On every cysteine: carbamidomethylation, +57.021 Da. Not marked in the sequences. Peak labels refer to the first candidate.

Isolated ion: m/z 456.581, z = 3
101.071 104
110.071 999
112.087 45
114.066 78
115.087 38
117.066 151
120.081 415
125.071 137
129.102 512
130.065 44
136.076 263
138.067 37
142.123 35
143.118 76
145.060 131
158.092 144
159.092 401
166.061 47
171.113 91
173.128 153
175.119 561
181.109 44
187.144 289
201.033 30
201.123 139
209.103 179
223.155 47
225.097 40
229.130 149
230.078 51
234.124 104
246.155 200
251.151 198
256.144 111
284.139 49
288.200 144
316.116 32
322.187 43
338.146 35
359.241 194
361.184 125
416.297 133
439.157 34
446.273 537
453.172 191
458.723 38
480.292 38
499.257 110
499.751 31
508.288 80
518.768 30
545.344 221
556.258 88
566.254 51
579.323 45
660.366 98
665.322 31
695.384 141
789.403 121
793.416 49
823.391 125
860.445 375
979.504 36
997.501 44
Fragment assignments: 175.12 [y1]; 246.16 [y2]; 359.24 [y3]; 446.27 [y4]; 545.34 [y5]; 660.37 [y6]; 789.40 [y7]; 860.45 [y8]; 997.50 [y9]; 499.26 [y9(2+)]; 145.06 [b2]; 508.29 [b5]; 579.32 [b6]; 823.39 [b8]; 158.09 [y1-NH3]; 229.13 [y2-NH3]; 979.50 [y9-H2O]; 117.07 [a2]; 480.29 [a5]; 143.12 [int. GI-CO]; 171.11 [int. GI]; 173.13 [int. SL-CO]; 181.11 [int. HA-CO]; 201.12 [int. SL]; 209.10 [int. HA]; 223.16 [int. LH-CO]; 251.15 [int. LH]; 316.12 [int. AED]; 322.19 [int. LHA]; 338.15 [int. HAE]; 453.17 [int. HAED]; 110.07 [immonium H]; 112.09 [immonium R-NH3]
Assignment: SGILHAEDVSLAR
Reliability: firm
Modifications: none
Formula: C58H98N18O20
Calculated monoisotopic mass: 1366.7205 Da
Explained intensity: 60%
Bond coverage: 10 of 12
Measured neutral mass: 1366.721 Da
Order not shown by the fragments: S1-G2

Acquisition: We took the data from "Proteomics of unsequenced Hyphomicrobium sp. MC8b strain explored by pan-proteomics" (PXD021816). Organism: Hyphomicrobium sp. MC8b. The sample: strain: MC8b; material: cells; medium: mineral minimal medium; time: exponential phase; genome: PRJEB40967. Protein cleavage by trypsin. Instrument: Q Exactive HF.